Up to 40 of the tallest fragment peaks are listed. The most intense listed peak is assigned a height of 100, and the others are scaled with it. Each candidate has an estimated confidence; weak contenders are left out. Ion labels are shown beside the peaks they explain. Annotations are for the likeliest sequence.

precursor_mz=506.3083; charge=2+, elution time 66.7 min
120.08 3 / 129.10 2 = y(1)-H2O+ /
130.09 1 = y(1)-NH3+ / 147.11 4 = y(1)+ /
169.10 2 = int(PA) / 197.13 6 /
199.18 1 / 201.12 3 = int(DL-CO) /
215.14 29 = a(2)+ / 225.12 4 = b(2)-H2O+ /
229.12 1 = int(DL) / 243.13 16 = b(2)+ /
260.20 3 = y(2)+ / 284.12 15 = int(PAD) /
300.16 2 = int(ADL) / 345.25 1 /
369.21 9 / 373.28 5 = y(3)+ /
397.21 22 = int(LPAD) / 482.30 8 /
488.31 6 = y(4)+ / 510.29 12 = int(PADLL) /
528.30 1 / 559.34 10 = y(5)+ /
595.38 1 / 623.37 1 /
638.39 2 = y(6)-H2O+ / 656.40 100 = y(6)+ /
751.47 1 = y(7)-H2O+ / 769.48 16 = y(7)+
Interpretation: ELLPADLLK
Estimated probability: 0.99
Bonds covered: 7 of 8
Measured neutral mass: 1010.602 Da

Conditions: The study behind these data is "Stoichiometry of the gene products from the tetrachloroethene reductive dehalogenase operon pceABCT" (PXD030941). The digest was prepared with trypsin. For these measurements the instrument was Orbitrap Exploris 480.